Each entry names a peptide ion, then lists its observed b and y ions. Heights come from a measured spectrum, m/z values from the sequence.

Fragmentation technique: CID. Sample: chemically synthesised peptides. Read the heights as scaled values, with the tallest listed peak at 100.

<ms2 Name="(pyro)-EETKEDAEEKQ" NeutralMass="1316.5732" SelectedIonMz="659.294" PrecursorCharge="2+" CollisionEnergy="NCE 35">
<productMz>241.082 275.171 342.130 404.214 470.225 488.733 533.257 539.257 586.259 599.267 604.294 714.294 719.321 785.331 848.363 914.374 976.458 1043.416 1171.511</productMz>
<rel_int>5 20 2 30 7 9 12 45 6 24 47 62 32 18 33 49 3 67 100</rel_int>
<label>"b2" "y2" "b3" "y3" "b4" "y8^2" "y4" "y9^2" "b10^2" "b5" "y5" "b6" "y6" "b7" "y7" "b8" "y8" "b9" "b10"</label>
</ms2>

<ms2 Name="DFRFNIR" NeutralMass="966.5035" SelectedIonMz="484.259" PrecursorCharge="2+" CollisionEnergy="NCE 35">
<productMz>175.119 419.204 426.746 549.314 793.399</productMz>
<rel_int>1 1 100 3 2</rel_int>
<label>"y1" "b3" "y6^2" "y4" "b6"</label>
</ms2>

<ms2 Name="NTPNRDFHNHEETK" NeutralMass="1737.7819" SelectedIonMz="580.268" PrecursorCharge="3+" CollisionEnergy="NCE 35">
<productMz>216.098 248.160 377.203 379.177 447.707 491.728 506.246 521.241 548.750 617.279 643.305 656.805 681.800 698.322 746.322 757.348 762.353 796.845 845.390 894.406 982.449 1096.492</productMz>
<rel_int>6 24 2 1 4 5 4 100 7 4 4 1 13 62 64 10 85 3 2 1 2 1</rel_int>
<label>"b2" "y2" "y3" "y6^2" "y7^2" "b8^2" "y4" "y8^2" "b9^2" "b10^2" "y5" "y10^2" "b11^2" "b6" "b12^2" "y6" "y12^2" "b13^2" "b7" "y7" "b8" "b9"</label>
</ms2>

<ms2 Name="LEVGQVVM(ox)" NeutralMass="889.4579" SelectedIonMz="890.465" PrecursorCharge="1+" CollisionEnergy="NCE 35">
<productMz>265.122 342.202 364.190 399.224 492.249 527.282 549.270 626.351 648.339 725.419 777.381</productMz>
<rel_int>4 9 5 5 11 23 20 100 71 95 2</rel_int>
<label>"y2" "b3" "y3" "b4" "y4" "b5" "y5" "b6" "y6" "b7" "y7"</label>
</ms2>

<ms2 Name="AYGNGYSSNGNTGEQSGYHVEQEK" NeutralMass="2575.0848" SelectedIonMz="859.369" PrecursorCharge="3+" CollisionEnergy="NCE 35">
<productMz>385.196 404.214 406.172 495.238 533.257 538.754 602.783 626.257 632.325 695.815 746.339 769.384 803.361 831.871 888.893 914.364 932.447 975.925 989.469 1022.425 1057.457 1076.501 1085.967 1086.946 1142.989 1171.499 1204.559</productMz>
<rel_int>1 1 2 2 3 2 2 2 3 6 8 9 5 22 10 1 35 100 3 1 26 4 35 11 10 36 2</rel_int>
<label>"y6^2" "y3" "b4" "y8^2" "y4" "y9^2" "y10^2" "b6" "y5" "y12^2" "y13^2" "y6" "y14^2" "y15^2" "y16^2" "b9" "y7" "y18^2" "y8" "b20^2" "y19^2" "y9" "y20^2" "b21^2" "y21^2" "y22^2" "y10"</label>
</ms2>

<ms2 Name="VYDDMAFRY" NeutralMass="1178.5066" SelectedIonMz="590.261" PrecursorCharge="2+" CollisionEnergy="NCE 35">
<productMz>182.081 263.139 278.648 338.182 378.166 485.251 493.193 499.724 540.726 556.288 624.233 687.328 695.271 802.355 842.339 917.382 998.440 1080.446</productMz>
<rel_int>5 25 2 23 12 46 12 39 7 44 16 16 18 20 10 100 24 8</rel_int>
<label>"y1" "b2" "y4^2" "y2" "b3" "y3" "b4" "b8^2" "y8^2" "y4" "b5" "y5" "b6" "y6" "b7" "y7" "b8" "y8"</label>
</ms2>

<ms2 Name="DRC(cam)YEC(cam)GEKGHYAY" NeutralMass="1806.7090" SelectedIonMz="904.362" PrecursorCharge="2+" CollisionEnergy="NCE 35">
<productMz>272.135 432.166 553.241 595.229 607.251 610.262 696.775 724.272 738.357 768.798 778.306 813.825 846.848 867.400 884.303 924.421 941.324 1070.367 1084.452 1198.462 1213.494 1255.483 1376.558 1392.542 1536.588</productMz>
<rel_int>3 2 4 4 1 8 32 19 14 2 65 100 66 3 7 4 4 26 9 30 2 8 1 5 1</rel_int>
<label>"b2" "b3" "y4" "b4" "y10^2" "y5" "b11^2" "b5" "y6" "y12^2" "b12^2" "b13^2" "y13^2" "y7" "b6" "y8" "b7" "b8" "y9" "b9" "y10" "b10" "y11" "b11" "y12"</label>
</ms2>

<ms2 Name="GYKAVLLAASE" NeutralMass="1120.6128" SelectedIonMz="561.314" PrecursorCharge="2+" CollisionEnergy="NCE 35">
<productMz>235.092 306.130 349.187 377.167 408.753 420.224 444.271 487.787 490.251 519.293 532.803 603.335 632.377 702.403 745.461 773.440 816.498 887.535 901.535 974.567</productMz>
<rel_int>30 16 3 53 3 3 7 21 26 40 3 37 29 4 100 9 43 49 4 15</rel_int>
<label>"y2" "y3" "b3" "y4" "b8^2" "b4" "b9^2" "b10^2" "y5" "b5" "y10^2" "y6" "b6" "y7" "b7" "y8" "b8" "b9" "y9" "b10"</label>
</ms2>